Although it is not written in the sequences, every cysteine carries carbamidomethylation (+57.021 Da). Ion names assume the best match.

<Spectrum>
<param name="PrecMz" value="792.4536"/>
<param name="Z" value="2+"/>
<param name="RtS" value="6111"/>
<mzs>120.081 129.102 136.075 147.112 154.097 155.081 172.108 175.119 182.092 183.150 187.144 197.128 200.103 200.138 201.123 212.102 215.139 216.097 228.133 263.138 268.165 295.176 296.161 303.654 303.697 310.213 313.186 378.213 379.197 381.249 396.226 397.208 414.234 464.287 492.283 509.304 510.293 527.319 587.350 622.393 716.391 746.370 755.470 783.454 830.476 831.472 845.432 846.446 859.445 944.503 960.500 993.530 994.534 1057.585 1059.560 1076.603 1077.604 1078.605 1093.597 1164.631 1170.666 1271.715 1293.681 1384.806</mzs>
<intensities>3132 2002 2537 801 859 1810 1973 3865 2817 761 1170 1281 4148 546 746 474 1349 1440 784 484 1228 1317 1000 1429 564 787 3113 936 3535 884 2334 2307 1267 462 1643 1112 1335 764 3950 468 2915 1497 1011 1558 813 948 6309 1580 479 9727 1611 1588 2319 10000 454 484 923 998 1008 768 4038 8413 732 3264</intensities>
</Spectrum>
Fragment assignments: 175.119 is y1; 587.350 is y5; 716.391 is y6; 845.432 is y7; 944.503 is y8; 1057.585 is y9; 1170.666 is y10; 1271.715 is y11; 1384.806 is y12; 200.103 is b2; 313.186 is b3; 414.234 is b4; 527.319 is b5; 182.092 is b2-H2O; 295.176 is b3-H2O; 296.161 is b3-NH3; 396.226 is b4-H2O; 397.208 is b4-NH3; 509.304 is b5-H2O; 510.293 is b5-NH3; 622.393 is b6-H2O; 172.108 is a2; 783.454 is precursor-H2O++; 187.144 is int(IT-CO); 197.128 is int(IT-H2O); 215.139 is int(IT)
Putative IDs:
- QAITLLVEEGILER [0.99]
PTMs: none; Elemental formula: C70H122N18O23; Error: -0.2 ppm; Backbone bonds with an ion: 9 of 13; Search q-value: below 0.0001; Protein match: GntR family transcriptional regulator (IGS65_002925, A0AAX1K471); Residues: 46-59; Protein's organism: Streptococcus mutans; Observed mass: 1582.893 Da; Stretches of unproven order: Q1-A2, G10-E13

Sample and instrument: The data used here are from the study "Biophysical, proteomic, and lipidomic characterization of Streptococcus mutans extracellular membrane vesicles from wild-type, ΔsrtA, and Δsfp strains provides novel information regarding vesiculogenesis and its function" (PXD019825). Sample origin: Streptococcus mutans serotype C. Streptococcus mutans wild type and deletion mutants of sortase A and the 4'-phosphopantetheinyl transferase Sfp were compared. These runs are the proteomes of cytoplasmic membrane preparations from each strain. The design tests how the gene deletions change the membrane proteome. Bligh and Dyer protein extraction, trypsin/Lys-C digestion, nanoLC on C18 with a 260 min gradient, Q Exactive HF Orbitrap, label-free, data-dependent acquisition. The sample: material: cytoplasmic membrane; medium: Terleckyj defined medium; genotype: wild type. The digesting enzyme was trypsin. Mass spectrometer used: Q Exactive HF.